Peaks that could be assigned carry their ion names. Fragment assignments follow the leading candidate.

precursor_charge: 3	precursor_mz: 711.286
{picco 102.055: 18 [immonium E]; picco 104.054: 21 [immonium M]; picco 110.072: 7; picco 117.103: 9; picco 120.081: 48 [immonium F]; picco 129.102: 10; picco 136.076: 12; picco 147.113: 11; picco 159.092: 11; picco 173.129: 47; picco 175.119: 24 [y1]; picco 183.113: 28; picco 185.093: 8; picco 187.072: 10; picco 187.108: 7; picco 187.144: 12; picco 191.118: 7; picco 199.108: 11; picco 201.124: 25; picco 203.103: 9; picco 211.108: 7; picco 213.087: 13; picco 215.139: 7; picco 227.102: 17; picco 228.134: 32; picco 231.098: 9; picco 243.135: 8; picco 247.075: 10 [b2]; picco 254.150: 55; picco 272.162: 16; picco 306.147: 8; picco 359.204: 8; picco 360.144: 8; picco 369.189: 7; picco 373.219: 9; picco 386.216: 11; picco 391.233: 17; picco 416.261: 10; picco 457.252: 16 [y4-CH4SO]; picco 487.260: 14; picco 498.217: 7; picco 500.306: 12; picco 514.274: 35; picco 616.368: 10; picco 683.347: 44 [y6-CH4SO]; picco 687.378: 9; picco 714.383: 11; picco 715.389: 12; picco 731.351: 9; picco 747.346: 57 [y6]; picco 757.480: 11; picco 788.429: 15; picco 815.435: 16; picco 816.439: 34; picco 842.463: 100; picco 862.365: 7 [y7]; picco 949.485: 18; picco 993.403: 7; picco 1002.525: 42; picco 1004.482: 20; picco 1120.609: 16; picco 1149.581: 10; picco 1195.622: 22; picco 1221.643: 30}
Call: MDENMEFLEMDPEM(ox)AQR
How sure: high
Close rivals: none close
Modified residues: oxidation on M14; Explained intensity: 21%; Bonds covered: 4 of 16; Organism: Bacillus subtilis; Neutral mass: 2130.836 Da

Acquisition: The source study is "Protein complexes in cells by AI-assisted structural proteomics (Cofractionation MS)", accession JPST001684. The sample originates from Bacillus subtilis subsp. subtilis str. 168. Recorded for this sample: strain: 168. The digesting enzyme was trypsin. Recorded on Q Exactive.